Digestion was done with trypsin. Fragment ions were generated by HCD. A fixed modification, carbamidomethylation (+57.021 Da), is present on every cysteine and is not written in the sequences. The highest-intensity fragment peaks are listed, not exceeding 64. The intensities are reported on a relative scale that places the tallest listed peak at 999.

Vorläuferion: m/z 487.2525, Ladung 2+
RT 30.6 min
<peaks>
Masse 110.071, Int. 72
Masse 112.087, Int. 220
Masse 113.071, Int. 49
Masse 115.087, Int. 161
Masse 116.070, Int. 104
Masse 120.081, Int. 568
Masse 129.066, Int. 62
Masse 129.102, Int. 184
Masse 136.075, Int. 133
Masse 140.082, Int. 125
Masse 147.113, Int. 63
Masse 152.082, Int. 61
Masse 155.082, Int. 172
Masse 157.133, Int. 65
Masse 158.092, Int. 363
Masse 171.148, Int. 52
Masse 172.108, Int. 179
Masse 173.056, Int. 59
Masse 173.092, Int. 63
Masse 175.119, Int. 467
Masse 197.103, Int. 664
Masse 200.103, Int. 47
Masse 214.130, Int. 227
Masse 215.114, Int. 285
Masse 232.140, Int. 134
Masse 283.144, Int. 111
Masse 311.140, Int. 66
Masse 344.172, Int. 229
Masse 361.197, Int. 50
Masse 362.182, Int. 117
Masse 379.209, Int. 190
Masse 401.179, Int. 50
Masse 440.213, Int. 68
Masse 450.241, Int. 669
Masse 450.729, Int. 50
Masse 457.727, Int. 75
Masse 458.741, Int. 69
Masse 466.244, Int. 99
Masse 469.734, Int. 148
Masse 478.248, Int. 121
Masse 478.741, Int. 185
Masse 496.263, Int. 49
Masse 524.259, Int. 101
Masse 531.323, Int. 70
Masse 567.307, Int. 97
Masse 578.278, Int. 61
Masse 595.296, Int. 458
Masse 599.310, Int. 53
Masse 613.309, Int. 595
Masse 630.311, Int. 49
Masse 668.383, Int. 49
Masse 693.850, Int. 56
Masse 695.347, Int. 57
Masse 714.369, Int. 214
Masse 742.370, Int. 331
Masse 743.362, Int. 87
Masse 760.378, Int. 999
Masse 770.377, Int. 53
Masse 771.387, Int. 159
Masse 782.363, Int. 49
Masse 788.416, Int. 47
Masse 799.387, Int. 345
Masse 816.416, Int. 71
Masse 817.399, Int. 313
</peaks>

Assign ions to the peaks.
  175.119 y1
  232.140 y2
  379.209 y3
  450.241 y4
  613.309 y5
  760.378 y6
  458.741 y7++
  214.130 b2
  361.197 b3
  524.259 b4
  595.296 b5
  742.370 b6
  799.387 b7
  158.092 y1-NH3
  215.114 y2-NH3
  362.182 y3-NH3
  197.103 b2-NH3
  344.172 b3-NH3
  578.278 b5-NH3
  782.363 b7-NH3
  496.263 a4
  714.369 a6
  771.387 a7
  478.248 precursor-H2O++
  478.741 precursor-NH3++
  283.144 internal-FY-CO
  311.140 internal-FY
  112.087 immonium R-NH3
  120.081 immonium F
  136.075 immonium Y

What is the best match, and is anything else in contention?
1. GRFYAFGR | almost certain

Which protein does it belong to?
Elongation factor 2 (EEF2, P13639, Homo sapiens), residues 408 to 415; number of other genes with the same peptide: 1.